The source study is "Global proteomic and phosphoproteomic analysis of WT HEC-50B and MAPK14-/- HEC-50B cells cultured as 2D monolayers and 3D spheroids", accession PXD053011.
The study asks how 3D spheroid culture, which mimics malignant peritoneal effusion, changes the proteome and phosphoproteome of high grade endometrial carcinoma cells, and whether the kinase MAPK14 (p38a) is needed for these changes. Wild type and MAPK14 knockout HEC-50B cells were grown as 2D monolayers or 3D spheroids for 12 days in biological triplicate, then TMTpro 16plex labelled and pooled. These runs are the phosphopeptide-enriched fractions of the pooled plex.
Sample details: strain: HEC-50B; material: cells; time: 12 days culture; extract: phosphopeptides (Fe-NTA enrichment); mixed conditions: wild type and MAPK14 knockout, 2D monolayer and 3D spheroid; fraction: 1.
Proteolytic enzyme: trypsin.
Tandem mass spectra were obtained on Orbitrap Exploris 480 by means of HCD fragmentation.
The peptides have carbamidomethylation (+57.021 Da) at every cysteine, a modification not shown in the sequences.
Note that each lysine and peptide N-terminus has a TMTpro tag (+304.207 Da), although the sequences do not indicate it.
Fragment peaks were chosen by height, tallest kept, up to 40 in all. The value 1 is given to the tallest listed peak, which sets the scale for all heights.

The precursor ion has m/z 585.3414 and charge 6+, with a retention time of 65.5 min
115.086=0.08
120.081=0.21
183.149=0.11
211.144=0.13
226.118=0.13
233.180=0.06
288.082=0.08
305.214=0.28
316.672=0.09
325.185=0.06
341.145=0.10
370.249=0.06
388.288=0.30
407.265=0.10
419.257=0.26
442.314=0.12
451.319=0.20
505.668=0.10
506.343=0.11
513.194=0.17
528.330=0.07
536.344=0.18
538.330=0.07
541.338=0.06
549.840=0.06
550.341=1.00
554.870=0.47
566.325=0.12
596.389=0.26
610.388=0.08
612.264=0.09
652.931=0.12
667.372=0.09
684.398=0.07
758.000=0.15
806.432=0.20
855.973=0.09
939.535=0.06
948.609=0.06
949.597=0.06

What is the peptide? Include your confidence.
NFTKPQDGDVIAPLIT[+79.9663]PQKK
Match probability: 99%

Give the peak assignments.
{"550.341": "b(4)²⁺", "554.870": "y(4)²⁺", "305.214": "cleaved tag", "419.257": "b(1)", "596.389": "y(5)-H3PO4²⁺", "120.081": "imm F", "451.319": "y(1)", "806.432": "b(9)²⁺", "513.194": "internal PQDGD", "758.000": "y(8)-H3PO4²⁺", "226.118": "internal PQ", "211.144": "internal PL", "652.931": "y(6)-H3PO4²⁺", "566.325": "b(2)", "442.314": "y(2)²⁺", "506.343": "y(3)²⁺", "183.149": "internal PL-CO", "341.145": "internal PQD", "855.973": "b(10)²⁺", "612.264": "internal PQDGDV", "667.372": "b(3)", "288.082": "internal DGD", "538.330": "y(8)³⁺", "370.249": "y(4)³⁺", "541.338": "b(4)-H2O²⁺"}

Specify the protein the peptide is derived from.
Deoxynucleoside triphosphate triphosphohydrolase SAMHD1 (SAMHD1, Q9Y3Z3), residues 577 to 596.

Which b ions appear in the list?
b1, b2, b3, b4, b9 and b10.

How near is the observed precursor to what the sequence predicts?
m/z (calc) = 585.3415; error = -0.2 ppm.